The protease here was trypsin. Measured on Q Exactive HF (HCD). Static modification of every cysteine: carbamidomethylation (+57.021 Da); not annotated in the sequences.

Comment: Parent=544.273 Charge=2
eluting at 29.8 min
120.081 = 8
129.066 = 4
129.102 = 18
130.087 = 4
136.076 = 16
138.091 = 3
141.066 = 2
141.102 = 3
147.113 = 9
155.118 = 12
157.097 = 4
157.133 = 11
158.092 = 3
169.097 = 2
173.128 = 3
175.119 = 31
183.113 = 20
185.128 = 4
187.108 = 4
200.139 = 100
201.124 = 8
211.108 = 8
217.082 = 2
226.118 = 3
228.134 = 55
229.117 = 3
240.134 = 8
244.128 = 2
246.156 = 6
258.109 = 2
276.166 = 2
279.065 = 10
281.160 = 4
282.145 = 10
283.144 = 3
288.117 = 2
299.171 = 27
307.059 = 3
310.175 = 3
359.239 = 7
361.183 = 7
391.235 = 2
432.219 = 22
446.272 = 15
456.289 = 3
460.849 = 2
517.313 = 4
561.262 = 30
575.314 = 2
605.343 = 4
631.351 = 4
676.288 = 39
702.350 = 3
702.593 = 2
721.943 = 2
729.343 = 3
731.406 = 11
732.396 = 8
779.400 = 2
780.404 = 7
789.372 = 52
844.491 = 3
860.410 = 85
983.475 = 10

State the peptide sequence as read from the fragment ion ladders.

With a charge of 2+, the precursor at m/z 544.273 amounts to 1086.531 Da as a neutral molecule.

Take water plus a proton (19.018) as the start and read the y series from the C-terminus:
y1 175.119: +156.101 = R
y ion 361.183: +186.064 = possibly W, or A + D, or E + G (order not shown)
y ion 432.219: +71.036 = A
y ion 561.262: +129.043 = E
y ion 676.288: +115.026 = D
y ion 789.372: +113.084 = L/I
y ion 860.410: +71.038 = A
Difference between MH+ and the last y ion: 227.13 = possibly A + R, or L/I + N, or Q + V (order not shown)

From a start of one proton (1.007), the b ions read from the N-terminal end:
b2 228.134: +227.127 = possibly A + R, or L/I + N, or Q + V (order not shown)
b3 299.171: +71.037 = A

That gives [gap 227.127]ALDEA[gap 186.064]R; these steps do not settle the rest. L stands for leucine or isoleucine, which have the same mass.

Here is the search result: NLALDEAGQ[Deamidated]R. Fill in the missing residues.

- NL: calculated 227.127, observed 227.127
- GQ[Deamidated]: calculated 186.064, observed 186.064
Whole peptide: calculated 1086.531 Da, measured 1086.531.

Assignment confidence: 98%
Fragment matches: 200.14: a2 | 860.41: y8 | 228.13: b2 | 789.37: y7 | 676.29: y6 | 175.12: y1 | 561.26: y5 | 299.17: b3 | 432.22: y4 | 157.13: internal LA-CO | 282.15: b3-NH3 | 201.12: internal LD-CO | 211.11: b2-NH3 | 361.18: y3 | 185.13: internal LA | 281.16: b3-H2O | 129.07: internal AG | 158.09: y1-NH3 | 229.12: internal LD | 258.11: internal EAG